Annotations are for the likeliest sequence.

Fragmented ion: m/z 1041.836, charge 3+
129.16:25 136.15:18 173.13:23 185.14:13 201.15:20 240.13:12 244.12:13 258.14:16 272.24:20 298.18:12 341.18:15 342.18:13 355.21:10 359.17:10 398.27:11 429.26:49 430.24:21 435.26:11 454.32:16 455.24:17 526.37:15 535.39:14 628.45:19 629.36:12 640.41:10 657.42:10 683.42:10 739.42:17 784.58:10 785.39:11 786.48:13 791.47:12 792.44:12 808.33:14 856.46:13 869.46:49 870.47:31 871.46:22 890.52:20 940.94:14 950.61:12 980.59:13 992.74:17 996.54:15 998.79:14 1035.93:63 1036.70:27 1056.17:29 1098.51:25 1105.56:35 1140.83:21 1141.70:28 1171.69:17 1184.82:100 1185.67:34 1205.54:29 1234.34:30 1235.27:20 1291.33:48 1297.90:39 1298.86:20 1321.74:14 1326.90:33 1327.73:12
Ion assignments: 890.52 y8 | 786.48 y13²⁺ | 1056.17 y17²⁺ | 1105.56 y18²⁺ | 1234.34 y21²⁺ | 1291.33 y22²⁺ | 1326.90 y23²⁺ | 258.14 b2 | 359.17 b3 | 129.16 y1-H2O | 201.15 y2-NH3 | 240.13 b2-H2O | 341.18 b3-H2O | 454.32 b4-H2O | 455.24 b4-NH3 | 739.42 b7-NH3 | 996.54 b10-NH3 | 657.42 b6 or y11²⁺ | 1184.82 y20²⁺ or y10 | 1035.93 precursor-H2O³⁺ | 136.15 imm. Y
Peptide: QETLANVSAVNYDFEEEFFRNTSTLAK (0.90)
Modified residues: none; Calculated monoisotopic mass: 3122.4833 Da; Matched intensity: 41%; Backbone bonds with an ion: 9 of 26; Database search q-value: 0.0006; Source protein: Death-associated protein kinase 1 (Dapk1, Q80YE7); Protein positions: 223-249; Species: Mus musculus; Residues whose order the peaks leave open: Q1-E2, V7-A9, N11-F14, E15-F19, R20-K27

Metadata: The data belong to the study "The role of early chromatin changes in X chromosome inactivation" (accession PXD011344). The sample was sourced from Mus musculus. Digestion: trypsin. Fragment spectra were generated by HCD and measured on Orbitrap Fusion. Fragment m/z values are accurate only to about 0.5.